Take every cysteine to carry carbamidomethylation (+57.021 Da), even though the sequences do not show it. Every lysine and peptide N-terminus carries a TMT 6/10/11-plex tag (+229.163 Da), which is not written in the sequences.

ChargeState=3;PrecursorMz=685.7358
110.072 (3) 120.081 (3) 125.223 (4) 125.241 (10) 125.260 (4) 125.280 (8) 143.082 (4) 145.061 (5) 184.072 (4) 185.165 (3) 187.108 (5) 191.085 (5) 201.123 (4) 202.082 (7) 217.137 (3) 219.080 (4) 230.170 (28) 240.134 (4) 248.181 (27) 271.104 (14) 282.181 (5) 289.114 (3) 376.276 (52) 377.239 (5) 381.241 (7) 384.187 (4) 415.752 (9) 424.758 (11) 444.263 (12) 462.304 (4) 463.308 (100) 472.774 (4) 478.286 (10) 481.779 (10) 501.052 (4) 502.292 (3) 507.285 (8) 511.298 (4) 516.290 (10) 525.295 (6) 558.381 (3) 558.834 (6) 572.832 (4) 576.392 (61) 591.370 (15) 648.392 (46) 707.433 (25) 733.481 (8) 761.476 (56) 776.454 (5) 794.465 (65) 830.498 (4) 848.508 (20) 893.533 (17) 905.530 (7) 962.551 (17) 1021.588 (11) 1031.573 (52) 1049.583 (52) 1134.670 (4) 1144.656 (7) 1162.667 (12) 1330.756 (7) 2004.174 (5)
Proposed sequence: FTLGLSGGSLVSMLSK
How sure: firm, 99%
Mods: only the fixed ones | Theoretical neutral mass: 2054.1851 Da | Intensity explained: 79% | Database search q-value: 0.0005 | From protein: 6-phosphogluconolactonase (pgls, A0A8C5F6H3) | Protein's organism: Gadus morhua | Order not fixed by the main ion series: none
Annotated peaks:
110.072 (3) [unassigned] 120.081 (3) [Imm-F] 125.223 (4) [unassigned] 125.241 (10) [unassigned] 125.260 (4) [unassigned] 125.280 (8) [unassigned] 143.082 (4) [unassigned] 145.061 (5) [int SG] 184.072 (4) [int SGG-H2O] 185.165 (3) [unassigned] 187.108 (5) [int VS] 191.085 (5) [int SM-CO] 201.123 (4) [int LS] 202.082 (7) [int SGG] 217.137 (3) [unassigned] 219.080 (4) [int SM] 230.170 (28) [tag ion] 240.134 (4) [unassigned] 248.181 (27) [unassigned] 271.104 (14) [unassigned] 282.181 (5) [unassigned] 289.114 (3) [int SGGS] 376.276 (52) [y(1)] 377.239 (5) [b(1)] 381.241 (7) [unassigned] 384.187 (4) [unassigned] 415.752 (9) [unassigned] 424.758 (11) [unassigned] 444.263 (12) [unassigned] 462.304 (4) [unassigned] 463.308 (100) [y(2)] 472.774 (4) [unassigned] 478.286 (10) [b(2)] 481.779 (10) [unassigned] 501.052 (4) [unassigned] 502.292 (3) [unassigned] 507.285 (8) [unassigned] 511.298 (4) [unassigned] 516.290 (10) [unassigned] 525.295 (6) [unassigned] 558.381 (3) [y(3)-H2O] 558.834 (6) [unassigned] 572.832 (4) [unassigned] 576.392 (61) [y(3)] 591.370 (15) [b(3)] 648.392 (46) [b(4)] 707.433 (25) [y(4)] 733.481 (8) [a(5)] 761.476 (56) [b(5)] 776.454 (5) [y(5)-H2O] 794.465 (65) [y(5)] 830.498 (4) [b(6)-H2O] 848.508 (20) [b(6)] 893.533 (17) [y(6)] 905.530 (7) [b(7)] 962.551 (17) [b(8)] 1021.588 (11) [a(9)] 1031.573 (52) [b(9)-H2O] 1049.583 (52) [b(9)] 1134.670 (4) [a(10)] 1144.656 (7) [b(10)-H2O] 1162.667 (12) [b(10)] 1330.756 (7) [b(12)-H2O] 2004.174 (5) [unassigned]

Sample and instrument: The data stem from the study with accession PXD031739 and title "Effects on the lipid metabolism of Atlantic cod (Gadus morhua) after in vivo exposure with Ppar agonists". organism=Gadus morhua. Conditions of this sample: material: liver. Enzymatic digestion was performed using trypsin. MS/MS on Q Exactive, fragmentation by HCD.